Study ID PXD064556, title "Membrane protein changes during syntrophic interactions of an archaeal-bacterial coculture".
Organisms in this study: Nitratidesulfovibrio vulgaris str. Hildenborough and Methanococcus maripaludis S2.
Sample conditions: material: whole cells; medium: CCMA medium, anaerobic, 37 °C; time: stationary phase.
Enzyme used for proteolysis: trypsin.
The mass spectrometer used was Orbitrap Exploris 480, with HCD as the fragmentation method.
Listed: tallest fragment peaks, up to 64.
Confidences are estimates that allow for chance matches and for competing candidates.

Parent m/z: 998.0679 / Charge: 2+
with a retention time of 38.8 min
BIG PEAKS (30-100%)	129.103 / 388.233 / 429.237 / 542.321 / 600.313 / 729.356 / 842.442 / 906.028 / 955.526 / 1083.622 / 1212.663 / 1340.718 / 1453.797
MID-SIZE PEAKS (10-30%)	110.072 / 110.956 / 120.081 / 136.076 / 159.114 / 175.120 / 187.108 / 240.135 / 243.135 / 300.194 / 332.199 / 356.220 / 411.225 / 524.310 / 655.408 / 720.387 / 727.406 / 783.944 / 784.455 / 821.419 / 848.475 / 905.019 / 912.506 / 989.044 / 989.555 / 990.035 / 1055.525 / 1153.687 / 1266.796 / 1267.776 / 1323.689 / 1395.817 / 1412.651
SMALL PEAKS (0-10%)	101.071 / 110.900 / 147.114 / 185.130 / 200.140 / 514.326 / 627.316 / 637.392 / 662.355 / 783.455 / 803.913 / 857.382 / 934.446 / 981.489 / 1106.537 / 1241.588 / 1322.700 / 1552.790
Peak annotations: 175.120 y1 +R | 388.233 y3 +NV | 600.313 y5 +PD | 729.356 y6 +E | 842.442 y7 +I | 955.526 y8 +L | 1083.622 y9 +K | 1212.663 y10 +E | 1340.718 y11 +Q | 1453.797 y12 +L | 727.406 y12(2+) | 783.944 y13(2+) +L | 848.475 y14(2+) +E | 905.019 y15(2+) +I | 187.108 b2 +SV | 300.194 b3 +I | 429.237 b4 +E | 542.321 b5 +L | 655.408 b6 +L | 912.506 b8 +QE | 1153.687 b10 +KL | 1395.817 b12 +IE | 1322.700 y11-18 | 1323.689 y11-17 | 662.355 y11-17(2+) | 411.225 b4-18 | 524.310 b5-18 | 637.392 b6-18 | 159.114 a2 | 514.326 a5 | 989.555 parent-17(2+) | 243.135 int(IE) | 356.220 int(IEL) | 101.071 Imm-Q
Candidate sequences:
#1 SVIELLQEKLIEPDNVR (99%)
Modified residues: none | Chemical formula: C88H151N23O29 | Precursor mass error: +8.2 ppm | Precursor neutral mass: 1994.121 Da | Order not shown by the fragments: S1-V2, P13-D14, N15-V16